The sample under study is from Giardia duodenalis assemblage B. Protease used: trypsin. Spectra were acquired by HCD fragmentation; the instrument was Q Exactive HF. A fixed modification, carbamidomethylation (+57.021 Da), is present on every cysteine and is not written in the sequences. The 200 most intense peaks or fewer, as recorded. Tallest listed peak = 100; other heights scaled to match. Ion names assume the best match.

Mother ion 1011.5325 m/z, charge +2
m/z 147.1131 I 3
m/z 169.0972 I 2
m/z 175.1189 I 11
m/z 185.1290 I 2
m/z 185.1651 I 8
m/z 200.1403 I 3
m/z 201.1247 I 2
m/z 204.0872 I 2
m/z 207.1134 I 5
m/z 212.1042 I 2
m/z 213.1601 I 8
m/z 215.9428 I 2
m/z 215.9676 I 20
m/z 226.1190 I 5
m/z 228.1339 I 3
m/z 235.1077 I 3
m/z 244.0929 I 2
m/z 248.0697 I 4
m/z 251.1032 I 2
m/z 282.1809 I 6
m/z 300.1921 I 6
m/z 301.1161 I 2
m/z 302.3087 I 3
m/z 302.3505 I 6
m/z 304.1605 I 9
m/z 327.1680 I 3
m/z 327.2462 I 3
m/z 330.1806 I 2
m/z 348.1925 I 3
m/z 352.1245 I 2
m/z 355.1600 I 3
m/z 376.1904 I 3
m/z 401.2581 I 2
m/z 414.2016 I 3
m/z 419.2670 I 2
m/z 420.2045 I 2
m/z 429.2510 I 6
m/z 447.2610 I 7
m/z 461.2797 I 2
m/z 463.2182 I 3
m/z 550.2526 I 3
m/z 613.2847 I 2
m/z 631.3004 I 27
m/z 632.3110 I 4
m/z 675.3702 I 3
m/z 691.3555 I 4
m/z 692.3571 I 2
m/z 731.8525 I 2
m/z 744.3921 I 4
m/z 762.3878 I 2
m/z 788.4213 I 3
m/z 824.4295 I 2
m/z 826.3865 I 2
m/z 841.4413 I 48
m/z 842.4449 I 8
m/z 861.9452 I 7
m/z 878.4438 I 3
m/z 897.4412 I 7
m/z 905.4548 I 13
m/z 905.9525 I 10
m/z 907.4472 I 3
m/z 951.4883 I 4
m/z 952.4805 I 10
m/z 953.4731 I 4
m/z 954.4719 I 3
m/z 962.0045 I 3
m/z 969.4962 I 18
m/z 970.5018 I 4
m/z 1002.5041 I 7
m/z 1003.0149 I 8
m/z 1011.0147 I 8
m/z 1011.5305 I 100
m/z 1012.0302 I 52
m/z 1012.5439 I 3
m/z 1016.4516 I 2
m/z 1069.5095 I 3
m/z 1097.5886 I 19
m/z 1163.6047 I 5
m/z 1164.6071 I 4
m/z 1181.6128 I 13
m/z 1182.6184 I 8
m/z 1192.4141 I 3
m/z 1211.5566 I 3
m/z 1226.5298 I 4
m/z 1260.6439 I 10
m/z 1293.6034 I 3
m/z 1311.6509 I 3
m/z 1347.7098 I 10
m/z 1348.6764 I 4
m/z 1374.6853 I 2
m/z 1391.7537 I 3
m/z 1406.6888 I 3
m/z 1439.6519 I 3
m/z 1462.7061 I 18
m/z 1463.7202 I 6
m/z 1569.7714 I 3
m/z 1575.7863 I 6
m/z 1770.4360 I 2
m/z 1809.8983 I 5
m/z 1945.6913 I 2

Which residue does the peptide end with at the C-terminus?
Arginine, symbol R.

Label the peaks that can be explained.
| m/z | ion |
|---|---|
| 1011.53 | precursor++ |
| 1012.03 | precursor++ isotope |
| 841.44 | y7 |
| 631.30 | y5 |
| 1097.59 | y9 |
| 969.50 | y8 |
| 1462.71 | y12 |
| 905.45 | y15++ |
| 1181.61 | b10 |
| 175.12 | y1 |
| 952.48 | y8-NH3 |
| 1347.71 | y11 |
| 1260.64 | y10 |
| 905.95 | y15++ isotope |
| 304.16 | y2 |
| 213.16 | b2 |
| 842.44 | y7 isotope |
| 1182.62 | b10 isotope |
| 185.17 | a2 |
| 861.95 | y14++ |
| 447.26 | b4 |
| 1002.50 | precursor-H2O++ |
| 282.18 | b3-H2O |
| 1463.72 | y12 isotope |
| 1575.79 | y13 |
| 300.19 | b3 |
| 429.25 | b4-H2O |
| 226.12 | int. QP |
| 1163.60 | b10-H2O |
| 207.11 | int. SF-CO |
| 1809.90 | y15 |
| 970.50 | y8 isotope |
| 1164.61 | b10-H2O isotope |
| 744.39 | y6 |
| 951.49 | y8-H2O |
| 235.11 | int. SF |
| 675.37 | b6 |
| 463.22 | int. SFLD |
| 907.45 | b8-H2O |
| 1391.75 | b12 |
| 962.00 | y16++ |
| 348.19 | int. ISF |
| 419.27 | a4 |
| 330.18 | int. ISF-H2O |
| 824.43 | y7-NH3 |
| 201.12 | int. IS |
| 613.28 | y5-H2O |
| 251.10 | int. SY |
| 731.85 | y12++ |
| 762.39 | b7 |

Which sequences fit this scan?
1) VISFLDSYKQPLPTEER | 99%

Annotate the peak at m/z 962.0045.
You are looking at y16++ at m/z 962.0045, which corresponds to the last 16 residues (ISFLDSYKQPLPTEER), charge 2+.

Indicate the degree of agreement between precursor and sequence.
Calculation gives m/z 1011.5308, hence an error of +1.7 ppm.

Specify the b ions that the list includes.
b2, b3, b4, b6, b7, b10 and b12.